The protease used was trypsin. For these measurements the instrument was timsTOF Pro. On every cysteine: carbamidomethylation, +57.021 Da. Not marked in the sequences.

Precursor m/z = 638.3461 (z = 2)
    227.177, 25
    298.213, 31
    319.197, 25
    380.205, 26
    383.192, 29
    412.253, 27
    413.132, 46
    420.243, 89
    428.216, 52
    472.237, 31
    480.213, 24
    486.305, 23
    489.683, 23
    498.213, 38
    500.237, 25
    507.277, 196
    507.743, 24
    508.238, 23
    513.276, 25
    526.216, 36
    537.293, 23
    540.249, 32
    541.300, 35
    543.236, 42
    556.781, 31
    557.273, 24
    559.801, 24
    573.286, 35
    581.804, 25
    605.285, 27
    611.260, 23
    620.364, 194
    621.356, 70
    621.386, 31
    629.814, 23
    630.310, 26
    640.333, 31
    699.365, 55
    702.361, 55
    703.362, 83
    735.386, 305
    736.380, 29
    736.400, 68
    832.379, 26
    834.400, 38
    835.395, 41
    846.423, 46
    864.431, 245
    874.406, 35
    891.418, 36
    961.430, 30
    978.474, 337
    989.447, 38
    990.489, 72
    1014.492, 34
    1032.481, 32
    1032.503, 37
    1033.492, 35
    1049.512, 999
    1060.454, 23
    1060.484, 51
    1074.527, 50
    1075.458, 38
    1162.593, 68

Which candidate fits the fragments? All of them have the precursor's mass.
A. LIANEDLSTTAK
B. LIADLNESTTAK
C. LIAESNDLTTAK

A, i.e. LIANEDLSTTAK. Per candidate, the matched b and y ions number 14 for A, 9 for B and 8 for C.

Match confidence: 0.99
Ion assignments: {"y10": 1049.51, "y9": 978.47, "y7": 735.39, "y8": 864.43, "y5": 507.28, "y6": 620.36, "y4": 420.24, "y11": 1162.59, "internal IANE": 428.22, "y8-H2O": 846.42, "y10-NH3 iso1": 1033.49, "b5": 541.30, "y11-NH3++": 573.29, "y10-NH3": 1032.48, "b3": 298.21, "b4": 412.25, "y11++": 581.80, "y3": 319.20, "b2": 227.18}